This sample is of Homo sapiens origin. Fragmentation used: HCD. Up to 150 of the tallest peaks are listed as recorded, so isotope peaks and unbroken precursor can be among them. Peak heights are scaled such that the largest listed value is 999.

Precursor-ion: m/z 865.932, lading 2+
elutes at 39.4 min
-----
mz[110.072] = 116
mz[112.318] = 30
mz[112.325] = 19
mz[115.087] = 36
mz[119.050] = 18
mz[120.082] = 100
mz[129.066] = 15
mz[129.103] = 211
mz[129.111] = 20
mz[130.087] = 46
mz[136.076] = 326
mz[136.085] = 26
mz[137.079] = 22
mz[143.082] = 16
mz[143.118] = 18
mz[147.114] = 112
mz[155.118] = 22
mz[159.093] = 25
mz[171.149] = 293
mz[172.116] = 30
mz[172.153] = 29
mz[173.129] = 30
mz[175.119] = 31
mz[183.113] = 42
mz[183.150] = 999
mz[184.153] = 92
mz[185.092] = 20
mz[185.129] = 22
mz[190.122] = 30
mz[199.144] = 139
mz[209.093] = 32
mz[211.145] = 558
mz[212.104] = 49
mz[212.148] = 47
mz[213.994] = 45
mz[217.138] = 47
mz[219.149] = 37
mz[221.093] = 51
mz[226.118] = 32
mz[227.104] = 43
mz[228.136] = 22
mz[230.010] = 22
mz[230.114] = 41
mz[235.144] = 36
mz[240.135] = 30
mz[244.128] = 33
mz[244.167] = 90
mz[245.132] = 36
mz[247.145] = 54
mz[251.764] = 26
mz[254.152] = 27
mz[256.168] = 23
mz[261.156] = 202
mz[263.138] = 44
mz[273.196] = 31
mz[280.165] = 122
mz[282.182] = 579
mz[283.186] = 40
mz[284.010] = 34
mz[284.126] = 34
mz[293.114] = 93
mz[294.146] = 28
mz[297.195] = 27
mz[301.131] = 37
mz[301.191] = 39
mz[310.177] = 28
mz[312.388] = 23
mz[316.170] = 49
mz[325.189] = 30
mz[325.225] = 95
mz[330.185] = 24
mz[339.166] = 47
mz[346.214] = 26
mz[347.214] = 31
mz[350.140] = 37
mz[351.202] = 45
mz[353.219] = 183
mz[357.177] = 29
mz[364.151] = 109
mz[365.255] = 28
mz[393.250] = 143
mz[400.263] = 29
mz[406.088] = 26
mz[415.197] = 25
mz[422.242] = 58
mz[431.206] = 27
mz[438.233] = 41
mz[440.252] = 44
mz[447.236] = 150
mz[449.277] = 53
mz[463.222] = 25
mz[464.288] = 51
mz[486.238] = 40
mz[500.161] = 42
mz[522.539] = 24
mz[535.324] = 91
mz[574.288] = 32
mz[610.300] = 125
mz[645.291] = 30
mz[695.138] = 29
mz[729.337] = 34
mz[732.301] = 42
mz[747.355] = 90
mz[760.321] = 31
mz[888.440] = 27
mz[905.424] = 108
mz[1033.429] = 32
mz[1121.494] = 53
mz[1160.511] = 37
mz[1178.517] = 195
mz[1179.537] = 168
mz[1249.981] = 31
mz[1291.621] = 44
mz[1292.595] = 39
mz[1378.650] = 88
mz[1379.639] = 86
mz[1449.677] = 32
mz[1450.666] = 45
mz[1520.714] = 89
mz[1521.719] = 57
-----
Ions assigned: 147.114 = y(1) | 261.156 = y(2) | 447.236 = y(3) | 610.300 = y(4) | 747.355 = y(5) | 905.424 = y(7) | 1121.494 = y(9) | 1178.517 = y(10) | 1291.621 = y(11) | 1378.650 = y(12) | 1449.677 = y(13) | 1520.714 = y(14) | 211.145 = b(2) | 282.182 = b(3) | 353.219 = b(4) | 440.252 = b(5) | 129.103 = y(1)-18 | 130.087 = y(1)-17 | 244.128 = y(2)-17 | 1160.511 = y(10)-18 | 422.242 = b(5)-18 | 535.324 = b(6)-18 | 183.150 = a(2) | 325.225 = a(4) | 115.087 = internal-AA-28 | 143.082 = internal-AA | 185.129 = internal-IA | 212.104 = internal-AAS-18 | 230.114 = internal-AAS | 256.168 = internal-IAA | 301.131 = internal-HY | 110.072 = H immonium | 136.076 = Y immonium | 159.093 = W immonium | 137.079 = Y immonium iso1 | 184.153 = a(2) iso1 | 212.148 = b(2) iso1 | 283.186 = b(3) iso1 | 1521.719 = y(14) iso1
Peptide: PIAASLGTDGTHYWNK (confidence 0.99)
Chemical formula: C78H115N21O24
Source protein: Dihydropyrimidinase (DPYS, Q14117)
Order taken from the database: P1-I2, T8-D9, G10-T11